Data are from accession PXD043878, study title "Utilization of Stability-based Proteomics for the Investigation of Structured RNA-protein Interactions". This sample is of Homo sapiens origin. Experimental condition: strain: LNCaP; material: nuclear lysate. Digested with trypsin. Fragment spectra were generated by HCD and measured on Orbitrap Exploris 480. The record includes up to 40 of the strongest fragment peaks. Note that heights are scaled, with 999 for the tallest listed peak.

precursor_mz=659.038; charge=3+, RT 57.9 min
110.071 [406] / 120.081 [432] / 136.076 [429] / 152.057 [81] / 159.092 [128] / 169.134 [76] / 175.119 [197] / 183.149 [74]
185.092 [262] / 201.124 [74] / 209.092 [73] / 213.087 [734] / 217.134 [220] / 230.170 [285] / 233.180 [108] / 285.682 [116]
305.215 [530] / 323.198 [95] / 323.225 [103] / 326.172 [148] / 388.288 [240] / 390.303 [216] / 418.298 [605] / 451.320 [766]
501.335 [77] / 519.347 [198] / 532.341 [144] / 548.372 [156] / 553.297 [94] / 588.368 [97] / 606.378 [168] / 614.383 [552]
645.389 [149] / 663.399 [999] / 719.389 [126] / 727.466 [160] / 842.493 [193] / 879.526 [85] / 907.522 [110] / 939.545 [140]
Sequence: (+304.21)-ITSGPFEPDLYK(+304.21)
Match confidence: very high, 99%
Modifications: a TMTpro tag on the N-terminus and a TMTpro tag on K12; Molecular formula: C80[13C]14H145N15[15N]4O26; Calculated mass: 1974.0959 Da; Bond coverage: 10 of 11; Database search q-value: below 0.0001; Source protein: Proliferation-associated protein 2G4 (PA2G4, Q9UQ80); Position in protein: 333-344; Species: Homo sapiens; Observed mass: 1974.092 Da; Order not fixed by the main ion series: P5-F6
Assignments: {"663.40": "b4", "451.32": "y1", "213.09": "int PD", "418.30": "b1", "614.38": "y2", "305.22": "whole tag", "120.08": "immonium F", "136.08": "immonium Y", "185.09": "int PD-CO", "390.30": "a1", "519.35": "b2", "842.49": "y4", "606.38": "b3", "727.47": "y3", "645.39": "b4-H2O", "326.17": "int PDL", "939.55": "y5", "907.52": "b6", "588.37": "b3-H2O", "879.53": "a6", "501.34": "b2-H2O"}